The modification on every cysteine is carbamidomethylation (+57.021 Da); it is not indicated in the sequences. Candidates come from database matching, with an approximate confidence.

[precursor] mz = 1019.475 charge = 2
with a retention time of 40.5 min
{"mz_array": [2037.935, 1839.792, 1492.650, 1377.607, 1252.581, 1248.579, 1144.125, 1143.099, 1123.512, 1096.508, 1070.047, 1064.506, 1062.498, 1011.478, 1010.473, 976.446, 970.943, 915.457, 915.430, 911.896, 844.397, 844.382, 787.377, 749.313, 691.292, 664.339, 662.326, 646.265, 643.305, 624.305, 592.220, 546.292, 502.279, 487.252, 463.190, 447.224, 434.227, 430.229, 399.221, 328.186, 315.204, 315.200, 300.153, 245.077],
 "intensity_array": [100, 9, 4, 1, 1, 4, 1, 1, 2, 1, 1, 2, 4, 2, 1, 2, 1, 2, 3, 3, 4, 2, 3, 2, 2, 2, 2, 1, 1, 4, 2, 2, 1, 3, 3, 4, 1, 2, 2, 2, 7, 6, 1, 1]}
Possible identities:
1) VVEAFDEWFAGYHGDPAK (almost certain)
Chemical formula: C96H128N22O28
Calculated monoisotopic mass: 2036.9268 Da
Share of listed intensity explained: 81%
Cleavages seen: 14 of 17
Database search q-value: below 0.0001
From protein: GTP cyclohydrolase 1 (folE, Q9AAY3)
Protein positions: 59-76
Protein's organism: Caulobacter vibrioides
Neutral mass: 2036.935 Da
Annotated peaks: 315.204 -> y3, 430.229 -> y4, 487.252 -> y5, 624.305 -> y6, 787.377 -> y7, 844.397 -> y8, 915.430 -> y9, 1062.498 -> y10, 1248.579 -> y11, 1377.607 -> y12, 1492.650 -> y13, 1839.792 -> y16, 328.186 -> b3, 399.221 -> b4, 546.292 -> b5, 976.446 -> b8, 1123.512 -> b9, 911.896 -> y16-NH3²⁺, 643.305 -> b6-H2O, 1010.473 -> p-H2O²⁺, 2037.935 -> p, 300.153 -> int. VEA, 447.224 -> int. VEAF

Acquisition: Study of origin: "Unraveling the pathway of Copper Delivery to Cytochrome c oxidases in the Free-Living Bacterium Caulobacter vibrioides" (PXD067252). The sample was obtained from Caulobacter vibrioides NA1000. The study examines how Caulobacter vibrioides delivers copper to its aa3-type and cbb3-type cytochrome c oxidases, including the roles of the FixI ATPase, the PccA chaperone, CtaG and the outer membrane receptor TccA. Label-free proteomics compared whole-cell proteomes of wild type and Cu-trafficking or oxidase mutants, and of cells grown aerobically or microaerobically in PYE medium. The sample: strain: NA1000; material: whole cells. The digestion used trypsin. Instrument used: timsTOF Pro.